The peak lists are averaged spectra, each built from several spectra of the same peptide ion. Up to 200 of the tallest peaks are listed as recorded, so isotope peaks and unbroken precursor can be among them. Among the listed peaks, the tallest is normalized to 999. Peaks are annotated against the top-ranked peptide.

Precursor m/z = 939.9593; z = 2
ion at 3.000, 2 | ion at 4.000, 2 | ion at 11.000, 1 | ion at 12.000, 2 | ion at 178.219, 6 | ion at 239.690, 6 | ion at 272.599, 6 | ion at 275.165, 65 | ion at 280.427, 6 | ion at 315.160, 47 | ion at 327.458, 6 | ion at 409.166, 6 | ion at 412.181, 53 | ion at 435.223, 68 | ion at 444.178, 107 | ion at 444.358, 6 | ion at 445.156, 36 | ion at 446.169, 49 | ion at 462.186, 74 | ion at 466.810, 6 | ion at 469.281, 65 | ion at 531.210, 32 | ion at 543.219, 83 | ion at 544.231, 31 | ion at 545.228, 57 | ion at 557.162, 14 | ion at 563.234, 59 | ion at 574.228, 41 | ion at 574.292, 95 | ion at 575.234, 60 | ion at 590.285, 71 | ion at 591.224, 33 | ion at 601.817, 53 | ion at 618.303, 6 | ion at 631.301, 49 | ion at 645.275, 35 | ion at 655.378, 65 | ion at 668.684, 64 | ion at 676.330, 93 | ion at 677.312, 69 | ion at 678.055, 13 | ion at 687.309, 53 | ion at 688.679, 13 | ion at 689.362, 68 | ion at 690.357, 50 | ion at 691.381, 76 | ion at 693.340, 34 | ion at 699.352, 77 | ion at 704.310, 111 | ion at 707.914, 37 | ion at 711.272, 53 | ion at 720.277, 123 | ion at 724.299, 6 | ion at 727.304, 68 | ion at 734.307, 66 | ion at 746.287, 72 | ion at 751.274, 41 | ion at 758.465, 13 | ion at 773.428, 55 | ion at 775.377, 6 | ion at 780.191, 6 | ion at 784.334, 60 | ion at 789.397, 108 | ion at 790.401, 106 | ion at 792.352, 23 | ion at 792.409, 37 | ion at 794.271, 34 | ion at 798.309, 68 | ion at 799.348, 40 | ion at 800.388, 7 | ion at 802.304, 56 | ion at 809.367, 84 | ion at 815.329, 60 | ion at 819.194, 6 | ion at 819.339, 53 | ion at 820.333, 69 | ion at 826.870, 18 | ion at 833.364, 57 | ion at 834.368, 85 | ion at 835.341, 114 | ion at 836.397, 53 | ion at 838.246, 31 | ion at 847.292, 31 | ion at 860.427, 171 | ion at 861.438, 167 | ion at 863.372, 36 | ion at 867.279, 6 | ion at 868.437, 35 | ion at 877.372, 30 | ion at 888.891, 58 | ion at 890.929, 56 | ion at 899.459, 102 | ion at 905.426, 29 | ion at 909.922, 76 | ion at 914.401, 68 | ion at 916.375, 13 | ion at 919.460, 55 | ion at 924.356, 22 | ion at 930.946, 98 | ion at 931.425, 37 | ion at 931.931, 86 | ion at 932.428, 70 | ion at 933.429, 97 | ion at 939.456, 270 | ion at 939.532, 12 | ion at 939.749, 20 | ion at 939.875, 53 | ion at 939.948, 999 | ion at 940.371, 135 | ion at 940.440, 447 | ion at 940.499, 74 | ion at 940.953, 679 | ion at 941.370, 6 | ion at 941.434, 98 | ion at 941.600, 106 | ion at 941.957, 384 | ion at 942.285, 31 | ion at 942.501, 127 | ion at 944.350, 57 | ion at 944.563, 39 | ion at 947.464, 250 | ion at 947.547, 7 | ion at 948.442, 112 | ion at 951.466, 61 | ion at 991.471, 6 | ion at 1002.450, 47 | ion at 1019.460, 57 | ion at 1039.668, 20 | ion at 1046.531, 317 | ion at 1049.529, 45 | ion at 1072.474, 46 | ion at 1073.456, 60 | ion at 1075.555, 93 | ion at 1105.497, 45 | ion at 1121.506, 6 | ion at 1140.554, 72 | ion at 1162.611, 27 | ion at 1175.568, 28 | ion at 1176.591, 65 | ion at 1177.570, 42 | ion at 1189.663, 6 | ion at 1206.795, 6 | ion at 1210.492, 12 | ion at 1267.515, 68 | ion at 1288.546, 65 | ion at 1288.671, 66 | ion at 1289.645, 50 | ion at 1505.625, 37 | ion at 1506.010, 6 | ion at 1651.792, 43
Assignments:
- 676.330: y6
- 789.397: y7
- 860.427: y8
- 947.464: y9
- 1046.531: y10
- 1175.568: y11
- 1288.671: y12
- 1651.792: y15
- 315.160: b3
- 462.186: b4
- 591.224: b5
- 704.310: b6
- 833.364: b7
- 1019.460: b9
- 444.178: b4-H2O
- 445.156: b4-NH3
- 574.228: b5-NH3
- 687.309: b6-NH3
- 815.329: b7-H2O
- 868.437: b8-CH4SO
- 914.401: b8-H2O
- 1002.450: b9-NH3
- 1072.474: b10-H2O
- 1073.456: b10-NH3
- 563.234: a5
- 991.471: a9
- 930.946: p-H2O++
- 931.425: p-NH3++
- 939.948: p++
- 790.401: y7 13C
- 861.438: y8 13C
- 940.440: p++ 13C
- 940.953: p++ 13C2
Candidate: INSM[+15.9949]ELEVSALSDADLR
Confidence: 99%
Also possible: none
Mods: oxidation on M4

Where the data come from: Origin (species): Zea mays. The fragments were produced by CID.